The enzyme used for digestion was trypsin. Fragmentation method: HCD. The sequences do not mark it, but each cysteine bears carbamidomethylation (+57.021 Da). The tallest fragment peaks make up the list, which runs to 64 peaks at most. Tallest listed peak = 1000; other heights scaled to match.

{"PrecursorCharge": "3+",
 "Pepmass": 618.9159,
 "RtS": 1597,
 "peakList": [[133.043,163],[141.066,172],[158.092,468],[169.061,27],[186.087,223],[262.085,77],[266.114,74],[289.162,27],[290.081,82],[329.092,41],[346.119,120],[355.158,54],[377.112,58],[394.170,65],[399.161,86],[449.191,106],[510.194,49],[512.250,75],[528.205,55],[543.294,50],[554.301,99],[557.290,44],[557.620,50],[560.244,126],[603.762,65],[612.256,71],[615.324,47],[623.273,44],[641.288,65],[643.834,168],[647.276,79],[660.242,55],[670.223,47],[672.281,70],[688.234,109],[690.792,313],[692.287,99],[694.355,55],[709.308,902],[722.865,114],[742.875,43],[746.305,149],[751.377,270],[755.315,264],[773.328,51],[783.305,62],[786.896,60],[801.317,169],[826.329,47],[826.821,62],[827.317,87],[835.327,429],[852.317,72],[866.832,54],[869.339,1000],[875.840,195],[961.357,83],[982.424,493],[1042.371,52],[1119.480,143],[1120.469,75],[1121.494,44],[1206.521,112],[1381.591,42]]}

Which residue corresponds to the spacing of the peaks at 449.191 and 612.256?
Peak-to-peak difference 163.065; matches tyrosine (Y), residue mass 163.063.

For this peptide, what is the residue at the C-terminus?
Arginine (R).

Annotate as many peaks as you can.
y2 +NR at 289.162, y3 +C at 449.191, y4 +Y at 612.256, y5 +P at 709.308, y5²⁺ at 355.158, y6 +C at 869.339, y7 +I at 982.424, y8 +H at 1119.480, y8²⁺ at 560.244, y9 +S at 1206.521, y9²⁺ at 603.762, y10²⁺ +S at 647.276, y11²⁺ +S at 690.792, y12²⁺ +E at 755.315, y13²⁺ +C at 835.327, b2 +NA at 186.087, b3 +C at 346.119, y5-NH3 at 692.287, y6-NH3 at 852.317, y12-H2O²⁺ at 746.305, y13-H2O²⁺ at 826.329, y13-NH3²⁺ at 826.821, b2-NH3 at 169.061, b3-NH3 at 329.092, a2 at 158.092, CE-CO internal at 262.085, CE internal at 290.081, CES internal at 377.112, SSSH internal at 399.161, C(cam) immonium at 133.043, y13-NH3²⁺ isotope at 827.317

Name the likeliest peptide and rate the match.
NACESSSHICPYCNR, probability 99%

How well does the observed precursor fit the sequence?
Theoretical m/z = 618.9154, thus error = +0.8 ppm.

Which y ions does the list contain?
y2, y3, y4, y5, y6, y7, y8, y9, y10, y11, y12 and y13.